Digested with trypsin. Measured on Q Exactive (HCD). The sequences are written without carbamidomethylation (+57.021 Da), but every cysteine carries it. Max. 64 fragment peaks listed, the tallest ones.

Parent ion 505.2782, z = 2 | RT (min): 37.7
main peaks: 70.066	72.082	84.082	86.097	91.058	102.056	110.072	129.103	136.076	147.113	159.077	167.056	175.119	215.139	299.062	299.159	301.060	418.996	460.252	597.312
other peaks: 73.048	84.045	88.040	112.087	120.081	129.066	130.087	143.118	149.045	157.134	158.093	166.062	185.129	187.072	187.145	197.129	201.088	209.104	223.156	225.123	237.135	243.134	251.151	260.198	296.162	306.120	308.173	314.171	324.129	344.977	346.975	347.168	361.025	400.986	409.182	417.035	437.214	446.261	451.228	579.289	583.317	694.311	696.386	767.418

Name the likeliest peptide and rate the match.
* EIAVHIGDR [0.99]

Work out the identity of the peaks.
| m/z | ion |
|---|---|
| 72.082 | Imm-V |
| 84.045 | Imm-E-H2O |
| 86.097 | Imm-L/I |
| 88.040 | Imm-D |
| 102.056 | a1 |
| 110.072 | Imm-H |
| 112.087 | Imm-R-NH3 |
| 157.134 | internal IA-CO |
| 158.093 | y1-NH3 |
| 175.119 | y1 |
| 185.129 | internal IA |
| 215.139 | a2 |
| 223.156 | internal HI-CO |
| 225.123 | b2-H2O |
| 237.135 | internal VH |
| 243.134 | b2 |
| 251.151 | internal HI |
| 296.162 | b3-H2O |
| 299.159 | y5++ |
| 308.173 | internal AVH |
| 314.171 | b3 |
| 347.168 | y3 |
| 460.252 | y4 |
| 597.312 | y5 |
| 696.386 | y6 |
| 767.418 | y7 |